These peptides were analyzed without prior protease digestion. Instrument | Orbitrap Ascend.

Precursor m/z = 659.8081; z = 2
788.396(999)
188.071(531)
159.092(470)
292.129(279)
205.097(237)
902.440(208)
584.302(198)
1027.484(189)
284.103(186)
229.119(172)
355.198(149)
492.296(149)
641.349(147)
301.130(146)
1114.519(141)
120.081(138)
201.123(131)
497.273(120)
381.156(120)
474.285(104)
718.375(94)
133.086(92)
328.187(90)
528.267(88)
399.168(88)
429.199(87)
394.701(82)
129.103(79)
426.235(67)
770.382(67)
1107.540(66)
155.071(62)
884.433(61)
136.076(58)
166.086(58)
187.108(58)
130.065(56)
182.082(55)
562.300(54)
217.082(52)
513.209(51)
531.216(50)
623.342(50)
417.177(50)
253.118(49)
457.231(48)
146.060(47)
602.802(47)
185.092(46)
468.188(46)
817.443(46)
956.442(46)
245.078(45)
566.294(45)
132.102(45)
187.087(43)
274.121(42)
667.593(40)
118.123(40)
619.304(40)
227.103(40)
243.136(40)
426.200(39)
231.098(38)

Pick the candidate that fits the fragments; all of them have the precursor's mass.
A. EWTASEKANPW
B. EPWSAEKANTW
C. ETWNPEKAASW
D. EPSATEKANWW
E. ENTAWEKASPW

C fits best. Match counts for b and y ions: 4 for A, 3 for B, 12 for C, 3 for D and 2 for E.

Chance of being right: 99%
Peaks accounted for:
159.092 → immonium W
187.087 → y1-H2O
205.097 → y1
227.103 → internal PE
231.098 → b2
274.121 → y2-H2O
292.129 → y2
301.130 → internal WN
355.198 → internal PEK
394.701 → y7^2+
399.168 → b3-H2O
417.177 → b3
426.235 → internal PEKA
497.273 → internal PEKAA
513.209 → b4-H2O
531.216 → b4
562.300 → y5
584.302 → internal PEKAAS
770.382 → y7-H2O
788.396 → y7
884.433 → y8-H2O
902.440 → y8
956.442 → b8
1027.484 → b9
1114.519 → b10